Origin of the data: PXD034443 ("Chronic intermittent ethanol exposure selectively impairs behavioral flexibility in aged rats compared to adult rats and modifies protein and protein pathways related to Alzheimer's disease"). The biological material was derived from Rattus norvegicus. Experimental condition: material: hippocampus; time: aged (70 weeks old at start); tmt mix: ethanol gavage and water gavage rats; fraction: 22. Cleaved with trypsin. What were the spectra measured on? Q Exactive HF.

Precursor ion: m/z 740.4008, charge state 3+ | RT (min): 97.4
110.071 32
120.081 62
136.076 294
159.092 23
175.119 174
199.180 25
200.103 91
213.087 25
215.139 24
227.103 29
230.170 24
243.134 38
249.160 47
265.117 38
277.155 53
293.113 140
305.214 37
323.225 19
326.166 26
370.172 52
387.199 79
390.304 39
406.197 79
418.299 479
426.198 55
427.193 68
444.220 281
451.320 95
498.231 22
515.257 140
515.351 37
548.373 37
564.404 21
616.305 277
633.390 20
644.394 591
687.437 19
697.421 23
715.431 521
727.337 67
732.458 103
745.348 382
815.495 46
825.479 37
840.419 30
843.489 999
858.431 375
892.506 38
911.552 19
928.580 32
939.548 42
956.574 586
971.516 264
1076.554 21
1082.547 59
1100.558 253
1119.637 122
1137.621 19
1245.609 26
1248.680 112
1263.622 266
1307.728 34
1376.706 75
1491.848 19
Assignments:
175.12  y1
387.20  y3
444.22  y4
515.26  y5
616.31  y6
745.35  y7
858.43  y8
971.52  y9
1100.56  y10
1263.62  y11
1376.71  y12
418.30  b1
515.35  b2
644.39  b3
715.43  b4
843.49  b5
956.57  b6
1119.64  b7
1248.68  b8
370.17  y3-NH3
427.19  y4-NH3
498.23  y5-NH3
727.34  y7-H2O
840.42  y8-H2O
1082.55  y10-H2O
1245.61  y11-H2O
697.42  b4-H2O
825.48  b5-H2O
939.55  b6-NH3
390.30  a1
687.44  a4
815.50  a5
928.58  a6
200.10  internal-AQ
213.09  internal-PD
215.14  internal-EL-CO
227.10  internal-PE
243.13  internal-EL
249.16  internal-LY-CO
265.12  internal-YE-CO
277.16  internal-LY
293.11  internal-YE
406.20  internal-LYE
426.20  internal-PEAQ
136.08  Imm-Y
305.21  cleaved tag
Top candidate: (tmtpro)-LPEAQLYELLETAGPDR
Conf.: 0.99
PTMs: a TMTpro tag on the N-terminus
Formula: C93[13C]7H160N22[15N]2O32
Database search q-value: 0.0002
Observed mass: 2218.181 Da
Order not shown by the fragments: P15-D16